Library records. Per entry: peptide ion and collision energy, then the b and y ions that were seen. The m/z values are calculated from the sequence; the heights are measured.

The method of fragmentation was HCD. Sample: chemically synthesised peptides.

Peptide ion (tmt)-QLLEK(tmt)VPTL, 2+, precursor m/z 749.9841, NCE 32
233.150 20 y2+
330.202 130 y3+
358.229 170 b1+
429.271 10 y4+
471.313 100 b2+
535.852 270 b5++
584.397 80 b3+
585.387 999 b6++
633.913 40 b7++
684.437 180 b8++
713.440 80 b4+
786.529 60 y5+
915.571 70 y6+
1028.655 70 y7+
1070.697 40 b5+
1141.739 70 y8+
1169.766 70 b6+

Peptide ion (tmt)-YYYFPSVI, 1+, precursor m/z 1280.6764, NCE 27
393.234 120 b1+
415.255 70 y4+
556.297 240 b2+
562.324 40 y5+
719.360 539 b3+
866.429 999 b4+
963.481 30 b5+
1050.513 90 b6+
1149.582 150 b7+

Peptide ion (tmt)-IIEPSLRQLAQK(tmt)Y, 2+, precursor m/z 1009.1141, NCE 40
182.081 30 y1+
343.254 999 b1+
456.338 360 b2+
519.829 20 b7++
539.339 190 y2+
585.381 430 b3+
624.885 20 y8++
667.398 120 y3+
668.401 30 y9++
682.434 20 b4+
716.927 240 y10++
738.435 150 y4+
739.948 20 b11++
769.466 50 b5+
851.519 60 y5+
882.550 30 b6+
918.577 20 b12++
979.577 60 y6+
1038.651 40 b7+
1432.847 140 y10+
1561.890 20 y11+
1674.974 30 y12+

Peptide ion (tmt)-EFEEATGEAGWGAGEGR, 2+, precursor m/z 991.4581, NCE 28
175.119 170 y1+
232.140 999 y2+
359.213 819 b1+
418.204 240 y4+
489.242 130 y5+
506.281 350 b2+
546.263 330 y6+
635.324 659 b3+
764.366 829 b4+
789.364 320 y8+
835.404 509 b5+
860.401 969 y9+
936.451 519 b6+
989.444 170 y10+
993.473 170 b7+
1046.465 529 y11+
1122.515 879 b8+
1147.513 390 y12+
1193.552 280 b9+
1218.550 659 y13+
1250.574 320 b10+
1347.592 430 y14+
1436.653 210 b11+
1476.635 270 y15+
1564.712 110 b13+
1623.703 310 y16+

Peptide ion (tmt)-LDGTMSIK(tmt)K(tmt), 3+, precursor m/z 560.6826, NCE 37
343.254 313 b1+
367.270 78 y2++
376.276 431 y1+
423.812 78 y3++
458.281 725 b2+
467.328 196 y4++
515.303 78 b3+
532.849 157 y5++
583.373 78 y6++
611.883 999 y7++
616.350 176 b4+
652.886 196 b8++
669.397 607 y8++
733.534 137 y2+
747.391 137 b5+
834.423 176 b6+
846.618 39 y3+
933.650 98 y4+
947.507 98 b7+
1222.759 20 y7+

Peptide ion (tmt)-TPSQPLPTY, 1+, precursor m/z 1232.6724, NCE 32
283.129 30 y2+
331.218 450 b1+
380.182 350 y3+
493.266 20 y4+
515.303 190 b3+
590.318 140 y5+
643.361 999 b4+
740.414 200 b5+
853.498 759 b6+
902.462 120 y8+
950.551 20 b7+
1051.599 70 b8+

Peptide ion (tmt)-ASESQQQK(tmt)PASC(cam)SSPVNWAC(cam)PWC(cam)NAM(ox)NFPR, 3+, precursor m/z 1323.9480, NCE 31
175.119 50 y1+
272.172 150 y2+
301.207 100 b1+
388.239 50 b2+
419.240 50 y3+
517.282 100 b3+
533.283 50 y4+
654.784 75 y10++
673.377 649 b8++
732.373 100 b5+
734.800 75 y11++
757.422 150 b10++
800.938 100 b11++
860.431 125 b6+
865.398 75 y7+
880.954 125 b12++
924.470 225 b13++
967.986 799 b14++
988.490 200 b7+
1018.440 100 y16++
1025.429 150 y8+
1066.046 624 b16++
1123.068 999 b17++
1211.508 50 y9+
1216.107 524 b18++
1251.626 699 b19++
1308.561 874 y10+
1331.641 824 b20++
1345.748 425 b8+
1468.592 350 y11+
1473.207 75 b22++
1491.677 100 y23++
1513.838 75 b10+
1539.629 275 y12+
1600.870 50 b11+
1725.708 125 y13+
1849.836 50 b28++
1934.964 50 b14+

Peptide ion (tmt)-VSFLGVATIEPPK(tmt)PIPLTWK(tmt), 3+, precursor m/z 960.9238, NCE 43
329.239 470 b1+
376.276 440 y1+
416.271 569 b2+
562.355 410 y2+
563.339 619 b3+
663.403 370 y3+
676.423 470 b4+
720.971 40 y8++
733.445 999 b5+
769.497 100 y9++
776.487 80 y4+
818.024 200 y10++
832.513 539 b6+
873.540 949 y5+
899.548 70 b13++
903.550 450 b7+
1004.598 310 b8+
1083.676 300 y7+
1117.682 40 b9+
1246.724 190 b10+
1440.934 30 y8+
1635.040 40 y10+

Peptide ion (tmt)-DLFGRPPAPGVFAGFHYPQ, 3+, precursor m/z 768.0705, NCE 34
147.076 190 y1+
244.129 999 y2+
345.197 80 b1+
407.193 100 y3+
409.740 30 b5++
458.281 30 b2+
542.311 20 b8++
544.251 10 y4+
605.350 20 b3+
619.348 30 b10++
668.882 100 b11++
742.417 100 b12++
777.935 90 b13++
806.446 699 b14++
818.472 30 b5+
879.980 889 b15++
948.510 410 b16++
1030.041 60 b17++
1078.568 10 b18++
1083.615 20 b8+
1611.885 20 b14+
1758.953 40 b15+

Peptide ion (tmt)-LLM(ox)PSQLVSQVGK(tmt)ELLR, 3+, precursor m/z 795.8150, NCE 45
175.119 450 y1+
288.203 80 y2+
343.254 999 b1+
401.287 190 y3+
456.338 999 b2+
472.808 40 y6++
522.342 20 y7++
530.330 60 y4+
586.372 70 y8++
603.374 410 b3+
629.888 70 y9++
679.422 50 y10++
735.964 30 y11++
787.459 80 b5+
799.993 30 y12++
843.509 30 y13++
892.036 120 y14++
915.517 100 b6+
944.609 240 y6+
1028.601 20 b7+
1043.677 160 y7+
1171.736 100 y8+
1258.768 509 y9+
1357.836 320 y10+
1470.921 130 y11+
1598.979 30 y12+
1686.011 60 y13+
1783.064 110 y14+

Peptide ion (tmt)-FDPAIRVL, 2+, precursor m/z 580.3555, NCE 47
132.102 30 y1+
231.170 110 y2+
377.239 250 b1+
387.271 90 y3+
465.274 20 b6++
492.266 999 b2+
500.355 40 y4+
571.393 20 y5+
589.318 140 b3+
660.355 330 b4+
668.445 789 y6+
773.440 40 b5+

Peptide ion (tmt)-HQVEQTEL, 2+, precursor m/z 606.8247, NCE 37
132.102 120 y1+
261.145 40 y2+
362.203 779 b4++
367.229 559 b1+
426.232 589 b5++
476.756 100 b6++
490.251 30 y4+
495.288 939 b2+
541.277 20 b7++
594.356 869 b3+
723.399 999 b4+
851.457 380 b5+
952.505 60 b6+
1081.548 40 b7+

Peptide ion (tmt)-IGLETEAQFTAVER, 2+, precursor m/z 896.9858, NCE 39
175.119 999 y1+
343.254 779 b1+
400.276 719 b2+
474.267 240 y4+
513.360 400 b3+
575.315 140 y5+
642.402 669 b4+
722.383 180 y6+
743.450 320 b5+
872.493 609 b6+
921.479 569 y8+
943.530 509 b7+
1071.588 519 b8+
1151.569 460 y10+
1218.657 180 b9+
1280.612 220 y11+
1450.717 769 y13+
1618.853 160 b13+

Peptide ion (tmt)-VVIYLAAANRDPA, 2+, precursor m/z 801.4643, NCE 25
187.108 90 y2+
302.135 20 y3+
329.239 290 b1+
428.307 250 b2+
458.236 20 y4+
541.391 180 b3+
572.279 30 y5+
643.316 50 y6+
650.901 130 b10++
704.454 100 b4+
708.414 999 b11++
714.353 80 y7+
756.940 60 b12++
785.390 120 y8+
817.539 110 b5+
888.576 120 b6+
898.474 70 y9+
959.613 50 b7+
1030.650 30 b8+
1061.537 100 y10+
1174.621 120 y11+
1273.690 170 y12+